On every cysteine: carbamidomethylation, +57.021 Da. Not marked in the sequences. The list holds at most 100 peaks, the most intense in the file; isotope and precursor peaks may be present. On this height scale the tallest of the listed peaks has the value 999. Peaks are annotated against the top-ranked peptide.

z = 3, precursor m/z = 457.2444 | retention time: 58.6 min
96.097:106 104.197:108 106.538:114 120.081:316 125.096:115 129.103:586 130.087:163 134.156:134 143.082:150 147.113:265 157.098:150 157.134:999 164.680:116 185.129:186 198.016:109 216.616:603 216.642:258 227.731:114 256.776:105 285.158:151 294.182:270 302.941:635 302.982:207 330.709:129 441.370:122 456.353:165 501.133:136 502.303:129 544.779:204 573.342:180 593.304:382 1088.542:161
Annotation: 147.11: y1, 294.18: y2, 1088.54: y9, 544.78: y9++, 593.30: y10++, 185.13: b2, 129.10: y1-H2O, 130.09: y1-NH3, 157.13: a2, 120.08: immonium F
Peptide call: ALPSMDKYAVFK
Certainty: strong, 90%
Calculated mass: 1368.7112 Da
Precursor mass error: +0.2 ppm
Share of listed intensity explained: 47%
Bond coverage: 4 of 11
Protein's organism: Homo sapiens
Order taken from the database: A1-L2, S4-V10

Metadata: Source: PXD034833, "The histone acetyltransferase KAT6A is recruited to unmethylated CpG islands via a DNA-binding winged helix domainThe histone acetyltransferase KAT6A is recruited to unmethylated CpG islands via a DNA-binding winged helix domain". The sample material stems from Homo sapiens. The sample: strain: HEK293; material: cells; extract: FLAG immunoprecipitation. Proteolytic enzyme: trypsin. Measured on Q Exactive HF (HCD).